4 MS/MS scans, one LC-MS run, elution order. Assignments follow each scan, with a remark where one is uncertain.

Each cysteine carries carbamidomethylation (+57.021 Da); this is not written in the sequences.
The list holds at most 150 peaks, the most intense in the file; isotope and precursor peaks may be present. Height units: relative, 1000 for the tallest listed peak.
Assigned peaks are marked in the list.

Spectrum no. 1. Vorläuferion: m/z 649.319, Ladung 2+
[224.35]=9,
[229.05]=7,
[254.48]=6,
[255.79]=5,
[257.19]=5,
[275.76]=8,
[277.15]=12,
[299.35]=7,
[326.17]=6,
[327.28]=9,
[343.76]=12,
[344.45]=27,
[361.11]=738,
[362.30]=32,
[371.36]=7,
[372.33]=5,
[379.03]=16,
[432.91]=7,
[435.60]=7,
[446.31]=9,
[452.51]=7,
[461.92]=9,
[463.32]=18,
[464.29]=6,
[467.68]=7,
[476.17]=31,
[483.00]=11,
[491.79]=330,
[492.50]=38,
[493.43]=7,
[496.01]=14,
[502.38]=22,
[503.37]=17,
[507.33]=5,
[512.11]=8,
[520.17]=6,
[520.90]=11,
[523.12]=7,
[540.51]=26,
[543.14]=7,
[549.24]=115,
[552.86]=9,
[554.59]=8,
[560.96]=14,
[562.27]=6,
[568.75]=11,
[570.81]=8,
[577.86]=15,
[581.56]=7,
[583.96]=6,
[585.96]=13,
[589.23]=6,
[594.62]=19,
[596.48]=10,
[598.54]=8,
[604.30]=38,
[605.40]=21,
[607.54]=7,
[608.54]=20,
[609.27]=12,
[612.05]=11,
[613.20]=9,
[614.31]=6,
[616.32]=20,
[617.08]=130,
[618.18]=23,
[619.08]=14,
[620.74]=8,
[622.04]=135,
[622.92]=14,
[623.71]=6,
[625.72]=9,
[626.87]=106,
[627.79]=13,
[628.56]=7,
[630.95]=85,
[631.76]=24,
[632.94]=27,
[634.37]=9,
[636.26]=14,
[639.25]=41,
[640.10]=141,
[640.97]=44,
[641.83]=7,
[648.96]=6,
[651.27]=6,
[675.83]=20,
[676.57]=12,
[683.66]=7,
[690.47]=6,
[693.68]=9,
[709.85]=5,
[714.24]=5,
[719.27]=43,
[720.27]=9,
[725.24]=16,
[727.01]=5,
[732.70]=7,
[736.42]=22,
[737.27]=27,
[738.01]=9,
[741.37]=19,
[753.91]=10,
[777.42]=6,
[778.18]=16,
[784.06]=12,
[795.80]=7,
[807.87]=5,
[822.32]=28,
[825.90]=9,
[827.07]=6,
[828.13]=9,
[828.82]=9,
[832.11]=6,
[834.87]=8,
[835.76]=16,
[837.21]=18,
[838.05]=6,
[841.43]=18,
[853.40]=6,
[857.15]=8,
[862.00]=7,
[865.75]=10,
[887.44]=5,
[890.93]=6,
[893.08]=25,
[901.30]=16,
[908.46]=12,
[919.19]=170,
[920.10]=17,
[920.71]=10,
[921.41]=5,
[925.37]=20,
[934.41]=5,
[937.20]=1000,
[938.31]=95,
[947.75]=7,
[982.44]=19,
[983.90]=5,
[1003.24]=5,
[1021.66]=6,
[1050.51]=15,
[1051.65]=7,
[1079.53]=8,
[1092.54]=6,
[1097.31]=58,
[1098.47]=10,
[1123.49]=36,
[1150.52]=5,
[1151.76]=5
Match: unknown

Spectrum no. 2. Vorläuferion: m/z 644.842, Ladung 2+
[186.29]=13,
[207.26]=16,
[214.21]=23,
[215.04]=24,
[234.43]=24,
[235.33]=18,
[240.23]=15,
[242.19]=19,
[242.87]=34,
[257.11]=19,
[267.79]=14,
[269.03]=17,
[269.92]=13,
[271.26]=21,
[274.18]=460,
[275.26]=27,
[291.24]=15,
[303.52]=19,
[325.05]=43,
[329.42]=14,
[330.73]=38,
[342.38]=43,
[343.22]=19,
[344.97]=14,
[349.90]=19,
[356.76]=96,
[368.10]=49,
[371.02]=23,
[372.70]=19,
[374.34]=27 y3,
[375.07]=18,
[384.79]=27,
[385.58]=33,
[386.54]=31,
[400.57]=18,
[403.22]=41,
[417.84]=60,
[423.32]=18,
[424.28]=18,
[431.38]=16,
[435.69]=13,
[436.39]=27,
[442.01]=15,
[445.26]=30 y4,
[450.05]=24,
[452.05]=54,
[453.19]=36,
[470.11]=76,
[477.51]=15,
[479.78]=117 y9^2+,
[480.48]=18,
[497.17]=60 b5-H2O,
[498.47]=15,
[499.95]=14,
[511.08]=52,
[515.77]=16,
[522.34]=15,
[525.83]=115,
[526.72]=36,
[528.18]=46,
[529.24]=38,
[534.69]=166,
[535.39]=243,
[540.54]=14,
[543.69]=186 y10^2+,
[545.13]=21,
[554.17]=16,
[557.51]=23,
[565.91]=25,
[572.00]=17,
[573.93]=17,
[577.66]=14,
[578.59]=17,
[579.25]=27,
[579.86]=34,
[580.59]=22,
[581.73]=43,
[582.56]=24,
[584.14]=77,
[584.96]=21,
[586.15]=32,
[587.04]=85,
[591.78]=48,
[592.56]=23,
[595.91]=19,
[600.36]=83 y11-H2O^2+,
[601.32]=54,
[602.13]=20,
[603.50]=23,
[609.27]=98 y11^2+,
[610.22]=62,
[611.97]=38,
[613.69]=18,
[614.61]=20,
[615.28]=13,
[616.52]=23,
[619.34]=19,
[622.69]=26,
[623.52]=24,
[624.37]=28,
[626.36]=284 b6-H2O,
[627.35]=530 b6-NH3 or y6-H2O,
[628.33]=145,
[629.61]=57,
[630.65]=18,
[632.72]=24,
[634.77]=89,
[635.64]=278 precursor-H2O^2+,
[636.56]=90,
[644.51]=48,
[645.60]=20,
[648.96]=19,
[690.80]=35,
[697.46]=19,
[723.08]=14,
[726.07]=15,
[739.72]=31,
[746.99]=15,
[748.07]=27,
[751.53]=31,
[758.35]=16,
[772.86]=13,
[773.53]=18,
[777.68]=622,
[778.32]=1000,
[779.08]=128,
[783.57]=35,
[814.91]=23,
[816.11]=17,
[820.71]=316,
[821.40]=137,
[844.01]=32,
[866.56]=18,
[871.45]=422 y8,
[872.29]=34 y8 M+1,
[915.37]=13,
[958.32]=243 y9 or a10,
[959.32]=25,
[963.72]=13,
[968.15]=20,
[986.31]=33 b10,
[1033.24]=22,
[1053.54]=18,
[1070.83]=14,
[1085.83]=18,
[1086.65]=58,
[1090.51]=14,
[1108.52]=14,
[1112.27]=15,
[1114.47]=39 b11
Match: AMQSPESIAAKR
Estimated probability: 99%
Molecular formula: C53H93N17O18S | Matched intensity: 27% | Bonds covered: 8 of 11 | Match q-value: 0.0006

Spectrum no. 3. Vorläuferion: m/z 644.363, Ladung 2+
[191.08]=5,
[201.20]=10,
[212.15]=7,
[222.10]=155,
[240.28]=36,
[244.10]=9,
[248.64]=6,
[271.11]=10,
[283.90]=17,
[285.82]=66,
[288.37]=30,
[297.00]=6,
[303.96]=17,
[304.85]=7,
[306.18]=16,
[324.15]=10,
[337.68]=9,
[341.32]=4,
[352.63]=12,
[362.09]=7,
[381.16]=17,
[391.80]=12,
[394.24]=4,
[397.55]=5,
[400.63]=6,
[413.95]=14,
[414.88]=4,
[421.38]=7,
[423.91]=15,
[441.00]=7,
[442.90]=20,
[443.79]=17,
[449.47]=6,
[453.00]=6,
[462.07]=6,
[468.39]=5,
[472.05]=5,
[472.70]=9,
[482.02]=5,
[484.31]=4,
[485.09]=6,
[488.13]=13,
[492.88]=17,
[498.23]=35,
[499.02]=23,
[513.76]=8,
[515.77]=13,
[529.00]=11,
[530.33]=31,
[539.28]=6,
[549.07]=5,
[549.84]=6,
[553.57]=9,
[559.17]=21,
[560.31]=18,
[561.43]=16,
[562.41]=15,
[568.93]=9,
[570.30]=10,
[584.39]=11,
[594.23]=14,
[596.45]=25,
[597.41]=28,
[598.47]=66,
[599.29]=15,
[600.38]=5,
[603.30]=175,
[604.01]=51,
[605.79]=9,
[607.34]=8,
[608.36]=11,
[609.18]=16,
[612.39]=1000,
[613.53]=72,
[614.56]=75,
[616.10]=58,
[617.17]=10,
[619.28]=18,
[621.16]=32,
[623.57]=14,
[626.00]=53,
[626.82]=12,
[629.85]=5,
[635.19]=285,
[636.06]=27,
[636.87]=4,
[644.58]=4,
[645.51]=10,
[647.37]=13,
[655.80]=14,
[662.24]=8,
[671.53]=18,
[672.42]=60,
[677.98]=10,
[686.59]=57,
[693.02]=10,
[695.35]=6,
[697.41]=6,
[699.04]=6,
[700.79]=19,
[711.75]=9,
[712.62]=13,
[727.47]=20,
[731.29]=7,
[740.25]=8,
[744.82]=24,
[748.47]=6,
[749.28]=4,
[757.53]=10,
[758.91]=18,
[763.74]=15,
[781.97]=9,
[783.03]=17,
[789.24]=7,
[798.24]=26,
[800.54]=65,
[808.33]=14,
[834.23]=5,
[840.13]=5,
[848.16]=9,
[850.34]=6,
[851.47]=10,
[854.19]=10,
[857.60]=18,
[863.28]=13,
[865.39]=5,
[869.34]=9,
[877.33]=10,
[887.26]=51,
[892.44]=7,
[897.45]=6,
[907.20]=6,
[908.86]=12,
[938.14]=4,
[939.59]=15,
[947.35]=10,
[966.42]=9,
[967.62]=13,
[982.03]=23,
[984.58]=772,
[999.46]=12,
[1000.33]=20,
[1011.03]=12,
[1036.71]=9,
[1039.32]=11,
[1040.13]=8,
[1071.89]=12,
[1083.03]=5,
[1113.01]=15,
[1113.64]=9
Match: unassigned

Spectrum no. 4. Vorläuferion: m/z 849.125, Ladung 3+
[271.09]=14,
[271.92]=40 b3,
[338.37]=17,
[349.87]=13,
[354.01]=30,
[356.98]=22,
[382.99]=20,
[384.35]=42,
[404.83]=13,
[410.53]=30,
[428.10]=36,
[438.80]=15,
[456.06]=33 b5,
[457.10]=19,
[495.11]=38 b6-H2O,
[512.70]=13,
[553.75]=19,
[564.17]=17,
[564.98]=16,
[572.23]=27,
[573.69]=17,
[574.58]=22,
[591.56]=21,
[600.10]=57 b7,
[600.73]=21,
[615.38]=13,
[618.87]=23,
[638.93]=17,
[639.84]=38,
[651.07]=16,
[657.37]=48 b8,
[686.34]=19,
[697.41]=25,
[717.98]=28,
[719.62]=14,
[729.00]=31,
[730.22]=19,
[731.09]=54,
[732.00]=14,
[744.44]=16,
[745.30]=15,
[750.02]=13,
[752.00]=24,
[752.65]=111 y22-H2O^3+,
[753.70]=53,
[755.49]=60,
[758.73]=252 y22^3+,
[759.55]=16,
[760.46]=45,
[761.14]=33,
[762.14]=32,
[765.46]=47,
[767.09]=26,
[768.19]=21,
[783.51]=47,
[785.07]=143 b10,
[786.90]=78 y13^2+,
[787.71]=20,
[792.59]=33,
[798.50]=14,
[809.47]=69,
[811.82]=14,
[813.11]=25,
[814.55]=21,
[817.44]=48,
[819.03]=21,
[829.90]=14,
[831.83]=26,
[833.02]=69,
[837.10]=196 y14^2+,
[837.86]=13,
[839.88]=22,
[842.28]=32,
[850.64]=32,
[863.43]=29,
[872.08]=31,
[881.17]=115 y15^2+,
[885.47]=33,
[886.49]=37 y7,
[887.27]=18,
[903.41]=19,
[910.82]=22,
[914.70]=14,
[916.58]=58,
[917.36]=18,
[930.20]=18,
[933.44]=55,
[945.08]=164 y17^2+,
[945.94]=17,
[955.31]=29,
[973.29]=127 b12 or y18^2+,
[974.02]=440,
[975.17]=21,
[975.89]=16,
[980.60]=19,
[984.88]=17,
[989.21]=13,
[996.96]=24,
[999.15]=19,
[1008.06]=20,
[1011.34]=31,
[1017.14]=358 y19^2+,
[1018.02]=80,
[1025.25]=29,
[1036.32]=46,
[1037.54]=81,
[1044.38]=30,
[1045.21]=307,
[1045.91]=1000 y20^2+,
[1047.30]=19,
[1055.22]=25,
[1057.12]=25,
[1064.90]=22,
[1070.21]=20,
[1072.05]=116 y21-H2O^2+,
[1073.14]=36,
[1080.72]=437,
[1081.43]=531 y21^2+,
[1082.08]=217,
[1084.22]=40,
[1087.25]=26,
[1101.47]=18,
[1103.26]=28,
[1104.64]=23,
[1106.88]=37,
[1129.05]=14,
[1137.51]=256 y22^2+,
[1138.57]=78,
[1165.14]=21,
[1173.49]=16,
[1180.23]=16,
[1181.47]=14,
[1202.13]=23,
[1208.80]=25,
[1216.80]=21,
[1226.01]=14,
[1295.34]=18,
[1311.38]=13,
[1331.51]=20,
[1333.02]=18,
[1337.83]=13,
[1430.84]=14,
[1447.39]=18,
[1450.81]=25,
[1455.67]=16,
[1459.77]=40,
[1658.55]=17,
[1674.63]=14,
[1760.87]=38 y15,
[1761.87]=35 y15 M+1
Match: TGLIAGSGGASTLNQMEALDILREK
Estimated probability: 99%
Molecular formula: C107H185N31O38S | Matched intensity: 45% | Bonds covered: 10 of 24 | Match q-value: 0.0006

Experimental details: Digested with trypsin. Data were collected with CID fragmentation on LTQ Orbitrap. Expect fragment mass errors of up to 0.5 m/z.